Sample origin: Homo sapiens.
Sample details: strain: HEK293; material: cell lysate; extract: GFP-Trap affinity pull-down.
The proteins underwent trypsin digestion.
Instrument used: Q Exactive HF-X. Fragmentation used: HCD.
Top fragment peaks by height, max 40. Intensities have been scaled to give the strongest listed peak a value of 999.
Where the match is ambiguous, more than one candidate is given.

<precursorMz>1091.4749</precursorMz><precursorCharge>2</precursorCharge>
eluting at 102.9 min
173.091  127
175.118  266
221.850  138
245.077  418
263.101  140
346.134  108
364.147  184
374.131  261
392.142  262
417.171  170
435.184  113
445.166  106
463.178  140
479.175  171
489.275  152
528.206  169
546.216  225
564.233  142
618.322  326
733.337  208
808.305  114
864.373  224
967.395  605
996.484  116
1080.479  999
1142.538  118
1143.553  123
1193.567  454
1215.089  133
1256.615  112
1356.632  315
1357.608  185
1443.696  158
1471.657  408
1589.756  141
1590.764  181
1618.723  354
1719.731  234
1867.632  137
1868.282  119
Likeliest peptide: EDFATFDYILCMDESNLR
Probability: 99%
Also possible: none found
Calculated monoisotopic mass: 2180.9395 Da; Share of listed intensity explained: 72%; Bonds covered: 14 of 17; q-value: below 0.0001; Protein: Low molecular weight phosphotyrosine protein phosphatase (ACP1, P24666); Location: 81-98; Order not shown by the fragments: E1-D2, S15-L17
Fragment ions: 173.091 is int AT | 175.118 is y(1)+ | 245.077 is b(2)+ | 263.101 is int DF | 364.147 is a(3)+ | 374.131 is b(3)-H2O+ | 392.142 is b(3)+ | 435.184 is a(4)+ | 445.166 is b(4)-H2O+ | 463.178 is b(4)+ | 489.275 is y(4)+ | 546.216 is b(5)-H2O+ | 564.233 is b(5)+ | 618.322 is y(5)+ | 733.337 is y(6)+ | 808.305 is b(7)-H2O+ | 864.373 is y(7)+ | 967.395 is y(8)+ | 1080.479 is y(9)+ | 1193.567 is y(10)+ | 1356.632 is y(11)+ | 1471.657 is y(12)+ | 1618.723 is y(13)+